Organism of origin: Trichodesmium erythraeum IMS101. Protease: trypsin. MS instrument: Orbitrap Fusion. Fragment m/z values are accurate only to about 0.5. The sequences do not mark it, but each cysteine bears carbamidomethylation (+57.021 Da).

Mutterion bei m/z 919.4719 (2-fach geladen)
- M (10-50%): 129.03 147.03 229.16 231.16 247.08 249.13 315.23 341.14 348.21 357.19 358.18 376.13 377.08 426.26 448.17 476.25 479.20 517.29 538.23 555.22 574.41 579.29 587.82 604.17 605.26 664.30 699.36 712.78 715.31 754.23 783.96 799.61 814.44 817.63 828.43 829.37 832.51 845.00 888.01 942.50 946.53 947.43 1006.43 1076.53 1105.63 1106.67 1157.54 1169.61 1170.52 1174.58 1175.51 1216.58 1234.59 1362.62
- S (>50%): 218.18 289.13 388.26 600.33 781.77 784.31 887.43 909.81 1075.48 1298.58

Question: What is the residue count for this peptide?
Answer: 16 amino acid residues.

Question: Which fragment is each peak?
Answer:
  289.13 y3+
  1075.48 b9+
  218.18 y2+
  388.26 y4+
  129.03 y1-H2O+
  832.51 b7+
  1174.58 b10+
  147.03 y1+
  715.31 b6-H2O+
  1006.43 y9+
  605.26 b5+
  1076.53 b9+ isotope
  476.25 b4+
  538.23 b9++
  377.08 b3+
  1362.62 y12+
  1105.63 y10+
  587.82 b10++
  946.53 b8+
  664.30 y6+
  814.44 b7-H2O+
  1216.58 y11-NH3+
  1106.67 y10+ isotope
  517.29 y5+

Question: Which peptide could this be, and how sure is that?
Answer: KTFVEQVNEVM(ox)EVAAK
Confidence in the match: high, 99%

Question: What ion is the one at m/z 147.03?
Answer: That's y1+ at m/z 147.03, in other words the last residue (K), charge 1+.

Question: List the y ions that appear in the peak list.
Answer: y1, y2, y3, y4, y5, y6, y9, y10 and y12.